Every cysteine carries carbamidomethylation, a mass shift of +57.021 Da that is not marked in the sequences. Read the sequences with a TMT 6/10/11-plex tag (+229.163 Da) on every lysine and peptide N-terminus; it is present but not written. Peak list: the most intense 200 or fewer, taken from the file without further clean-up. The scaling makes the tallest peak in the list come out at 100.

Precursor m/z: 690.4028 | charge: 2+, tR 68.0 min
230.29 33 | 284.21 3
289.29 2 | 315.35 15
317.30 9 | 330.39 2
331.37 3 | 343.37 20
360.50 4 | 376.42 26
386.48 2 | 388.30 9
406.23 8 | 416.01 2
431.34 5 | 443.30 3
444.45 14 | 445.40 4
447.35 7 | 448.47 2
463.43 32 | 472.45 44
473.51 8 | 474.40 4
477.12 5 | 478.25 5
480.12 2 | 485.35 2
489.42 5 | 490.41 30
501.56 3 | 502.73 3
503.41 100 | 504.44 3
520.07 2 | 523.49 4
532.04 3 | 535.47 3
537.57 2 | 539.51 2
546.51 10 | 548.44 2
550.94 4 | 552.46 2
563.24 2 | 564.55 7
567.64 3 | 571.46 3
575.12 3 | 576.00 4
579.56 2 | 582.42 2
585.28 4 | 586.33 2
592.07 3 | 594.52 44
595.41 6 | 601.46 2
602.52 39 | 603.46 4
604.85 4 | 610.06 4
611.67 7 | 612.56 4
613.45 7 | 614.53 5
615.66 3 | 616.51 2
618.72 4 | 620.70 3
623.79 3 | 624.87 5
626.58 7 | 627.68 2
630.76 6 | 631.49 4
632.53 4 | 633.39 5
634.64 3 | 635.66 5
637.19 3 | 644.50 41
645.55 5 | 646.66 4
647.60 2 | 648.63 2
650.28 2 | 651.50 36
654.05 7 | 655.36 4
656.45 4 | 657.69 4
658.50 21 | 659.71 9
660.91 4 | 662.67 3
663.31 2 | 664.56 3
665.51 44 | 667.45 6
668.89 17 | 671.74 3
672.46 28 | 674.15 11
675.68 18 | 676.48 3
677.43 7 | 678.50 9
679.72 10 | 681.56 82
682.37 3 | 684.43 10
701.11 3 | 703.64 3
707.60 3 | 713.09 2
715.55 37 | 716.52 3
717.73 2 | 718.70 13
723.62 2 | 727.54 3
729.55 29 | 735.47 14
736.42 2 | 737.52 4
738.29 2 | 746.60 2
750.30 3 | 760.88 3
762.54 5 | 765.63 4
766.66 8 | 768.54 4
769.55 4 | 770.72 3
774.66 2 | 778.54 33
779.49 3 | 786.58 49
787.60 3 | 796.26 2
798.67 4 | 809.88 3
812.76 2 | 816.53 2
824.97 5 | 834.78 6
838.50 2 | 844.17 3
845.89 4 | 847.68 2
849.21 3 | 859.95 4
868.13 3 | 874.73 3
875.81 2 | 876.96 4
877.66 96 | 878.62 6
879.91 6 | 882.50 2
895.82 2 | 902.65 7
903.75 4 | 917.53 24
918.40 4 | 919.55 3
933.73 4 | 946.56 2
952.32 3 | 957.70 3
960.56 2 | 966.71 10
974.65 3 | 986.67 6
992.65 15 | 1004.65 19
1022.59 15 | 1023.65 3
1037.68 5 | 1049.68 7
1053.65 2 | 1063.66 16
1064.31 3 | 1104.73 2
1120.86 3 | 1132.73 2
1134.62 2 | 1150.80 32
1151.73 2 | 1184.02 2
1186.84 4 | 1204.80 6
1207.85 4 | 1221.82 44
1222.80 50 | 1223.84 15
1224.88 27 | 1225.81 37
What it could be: {"SADVLAMSK": "99%"}
Monoisotopic mass: 1378.7896 Da
Precursor error: +1.1 ppm
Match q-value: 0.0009
Protein match: Cytochrome b-c1 complex subunit Rieske, mitochondrial (Uqcrfs1, Q9CR68)
Protein positions: 143-151
Taxon: Mus musculus
Order not fixed by the main ion series: none
Annotated peaks:
a1	289.29
b1	317.30
y1	376.42
b2	388.30
y2	463.43
b3-18	485.35
b3	503.41
b3+i	504.44
y3	594.52
y3+i	595.41
b4	602.52
b4+i	603.46
y4	665.51
prec-18(2+)	681.56
b5	715.55
b5+i	716.52
b6-18	768.54
y5	778.54
y5+i	779.49
b6	786.58
b6+i	787.60
y6	877.66
y6+i	878.62
b7	917.53
b7+i	918.40
y7-18	974.65
b8-18	986.67
y7	992.65
b8	1004.65
y8	1063.66

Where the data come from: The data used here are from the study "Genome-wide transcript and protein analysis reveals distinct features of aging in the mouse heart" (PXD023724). This sample is of Mus musculus origin. Sample details: strain: Diversity Outbred; material: heart; mixed in run: 10 mice of ages 6, 12 and 18 months, both sexes. Cleaved with trypsin. Data were collected with CID fragmentation on Orbitrap Fusion. Fragment masses are of low resolution, good to about 0.5 m/z.